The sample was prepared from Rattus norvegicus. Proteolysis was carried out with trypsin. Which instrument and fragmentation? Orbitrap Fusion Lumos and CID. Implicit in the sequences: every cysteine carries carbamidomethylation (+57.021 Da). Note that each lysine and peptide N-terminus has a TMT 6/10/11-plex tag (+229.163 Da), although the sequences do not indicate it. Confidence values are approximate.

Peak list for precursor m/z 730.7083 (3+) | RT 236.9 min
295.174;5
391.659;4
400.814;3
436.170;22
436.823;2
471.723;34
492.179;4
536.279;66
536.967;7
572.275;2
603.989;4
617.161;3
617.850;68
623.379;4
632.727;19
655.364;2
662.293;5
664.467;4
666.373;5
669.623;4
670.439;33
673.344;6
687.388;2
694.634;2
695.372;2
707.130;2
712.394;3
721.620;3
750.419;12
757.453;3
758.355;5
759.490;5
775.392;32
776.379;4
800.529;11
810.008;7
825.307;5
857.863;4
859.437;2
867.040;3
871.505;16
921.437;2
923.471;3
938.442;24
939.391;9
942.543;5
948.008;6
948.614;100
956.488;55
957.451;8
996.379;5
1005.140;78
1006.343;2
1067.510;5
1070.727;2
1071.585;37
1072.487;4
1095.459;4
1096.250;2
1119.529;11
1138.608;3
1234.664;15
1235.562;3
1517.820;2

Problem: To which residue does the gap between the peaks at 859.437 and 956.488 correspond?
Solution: The residue mass of proline (P) is 97.053, which matches the gap of 97.051.

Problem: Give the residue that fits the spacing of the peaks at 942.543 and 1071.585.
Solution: The match is glutamate (E): gap 129.042, residue mass 129.043.

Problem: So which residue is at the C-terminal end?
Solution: That is tyrosine (Y).

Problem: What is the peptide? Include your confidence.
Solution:
1. QIDTLAAEYPSVTNYLY	0.98

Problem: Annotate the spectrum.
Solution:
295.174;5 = y2
391.659;4 = unassigned
400.814;3 = unassigned
436.170;22 = unassigned
436.823;2 = unassigned
471.723;34 = unassigned
492.179;4 = unassigned
536.279;66 = unassigned
536.967;7 = unassigned
572.275;2 = y4
603.989;4 = unassigned
617.161;3 = unassigned
617.850;68 = unassigned
623.379;4 = unassigned
632.727;19 = unassigned
655.364;2 = unassigned
662.293;5 = unassigned
664.467;4 = unassigned
666.373;5 = unassigned
669.623;4 = unassigned
670.439;33 = unassigned
673.344;6 = y5
687.388;2 = b4
694.634;2 = unassigned
695.372;2 = unassigned
707.130;2 = unassigned
712.394;3 = unassigned
721.620;3 = unassigned
750.419;12 = unassigned
757.453;3 = unassigned
758.355;5 = unassigned
759.490;5 = unassigned
775.392;32 = unassigned
776.379;4 = unassigned
800.529;11 = unassigned
810.008;7 = unassigned
825.307;5 = unassigned
857.863;4 = unassigned
859.437;2 = y7
867.040;3 = unassigned
871.505;16 = b6
921.437;2 = unassigned
923.471;3 = unassigned
938.442;24 = y8-H2O
939.391;9 = unassigned
942.543;5 = b7
948.008;6 = unassigned
948.614;100 = unassigned
956.488;55 = y8
957.451;8 = unassigned
996.379;5 = unassigned
1005.140;78 = unassigned
1006.343;2 = unassigned
1067.510;5 = unassigned
1070.727;2 = unassigned
1071.585;37 = b8
1072.487;4 = unassigned
1095.459;4 = unassigned
1096.250;2 = unassigned
1119.529;11 = y9
1138.608;3 = unassigned
1234.664;15 = b9
1235.562;3 = unassigned
1517.820;2 = b12

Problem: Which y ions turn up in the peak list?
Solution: y2, y4, y5, y7, y8 and y9.